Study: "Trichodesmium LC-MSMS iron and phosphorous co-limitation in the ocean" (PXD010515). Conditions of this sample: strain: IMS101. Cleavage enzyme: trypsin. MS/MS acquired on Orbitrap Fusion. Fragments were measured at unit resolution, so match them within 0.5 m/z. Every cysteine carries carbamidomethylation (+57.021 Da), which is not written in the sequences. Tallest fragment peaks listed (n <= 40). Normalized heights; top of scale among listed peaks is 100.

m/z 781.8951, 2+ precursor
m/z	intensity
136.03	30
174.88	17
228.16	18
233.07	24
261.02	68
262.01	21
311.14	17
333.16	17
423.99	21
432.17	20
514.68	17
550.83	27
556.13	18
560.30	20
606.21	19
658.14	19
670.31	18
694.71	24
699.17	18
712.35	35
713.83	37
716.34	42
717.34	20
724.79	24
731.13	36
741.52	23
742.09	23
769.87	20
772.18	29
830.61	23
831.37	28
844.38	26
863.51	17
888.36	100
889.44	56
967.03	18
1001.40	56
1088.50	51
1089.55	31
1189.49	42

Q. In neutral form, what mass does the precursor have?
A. With 1.00728 as the proton mass, (m/z − 1.00728) × 2 = 1561.776 Da.

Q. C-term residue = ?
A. Arginine, written R.

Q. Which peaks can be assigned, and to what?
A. 888.36 = y9 | 261.02 = b2 | 1001.40 = y10 | 889.44 = y9 iso1 | 1088.50 = y11 | 1189.49 = y12 | 716.34 = y7 | 1089.55 = y11 iso1 | 831.37 = y8 | 233.07 = a2 | 560.30 = y5 | 717.34 = y7 iso1 | 333.16 = y3

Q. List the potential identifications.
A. MELTSIGDGVNLASR
P(correct): 99%